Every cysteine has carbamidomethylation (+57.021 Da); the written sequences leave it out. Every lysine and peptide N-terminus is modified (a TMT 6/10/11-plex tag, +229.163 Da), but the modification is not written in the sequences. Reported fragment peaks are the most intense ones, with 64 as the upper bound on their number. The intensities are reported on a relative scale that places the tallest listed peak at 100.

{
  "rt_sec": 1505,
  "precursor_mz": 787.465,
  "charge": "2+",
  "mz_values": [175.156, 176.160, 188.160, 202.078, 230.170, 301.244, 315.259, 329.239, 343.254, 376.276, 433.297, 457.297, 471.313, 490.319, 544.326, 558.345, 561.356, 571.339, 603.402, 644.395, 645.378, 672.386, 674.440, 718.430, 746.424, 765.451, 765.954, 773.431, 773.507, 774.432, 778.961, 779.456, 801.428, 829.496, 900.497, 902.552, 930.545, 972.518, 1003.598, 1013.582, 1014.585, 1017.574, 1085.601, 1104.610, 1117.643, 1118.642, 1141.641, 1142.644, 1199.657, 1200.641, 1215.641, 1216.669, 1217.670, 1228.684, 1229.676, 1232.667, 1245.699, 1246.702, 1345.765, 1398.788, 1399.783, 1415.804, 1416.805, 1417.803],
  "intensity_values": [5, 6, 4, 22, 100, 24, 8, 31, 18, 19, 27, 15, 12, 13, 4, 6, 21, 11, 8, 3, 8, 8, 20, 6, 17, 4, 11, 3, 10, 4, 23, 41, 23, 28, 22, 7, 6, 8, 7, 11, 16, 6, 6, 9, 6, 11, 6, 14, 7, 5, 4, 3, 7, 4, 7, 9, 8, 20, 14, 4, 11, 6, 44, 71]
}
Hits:
- VQNTEVLQGK: 0.99
Modifications: only the fixed ones; Elemental formula: C63[13C]8H122N16[15N]2O21; Share of listed intensity explained: 49%; Cleavages seen: 9 of 9; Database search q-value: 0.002; Source protein: SDR family NAD(P)-dependent oxidoreductase (EU348_06880, A0A411DKQ0); Location: 1884-1893; Neutral mass: 1572.915 Da
Fragment ions: 376.276 y1 | 433.297 y2 | 561.356 y3 | 674.440 y4 | 773.507 y5 | 902.552 y6 | 1003.598 y7 | 1117.643 y8 | 1245.699 y9 | 329.239 b1 | 457.297 b2 | 571.339 b3 | 672.386 b4 | 801.428 b5 | 900.497 b6 | 1013.582 b7 | 1141.641 b8 | 544.326 y3-NH3 | 1228.684 y9-NH3 | 301.244 a1 | 644.395 a4 | 773.431 a5 | 778.961 parent-NH3++ | 230.170 whole tag | 779.456 parent-NH3++ isotope

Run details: In terms of species, the sample is from Chryseobacterium sp. P567. Sample details: strain: WX1; material: cells; time: 24 h; medium: doxycycline degradation medium. Digested with trypsin. The instrument was Orbitrap Exploris 480, and the fragmentation method was HCD.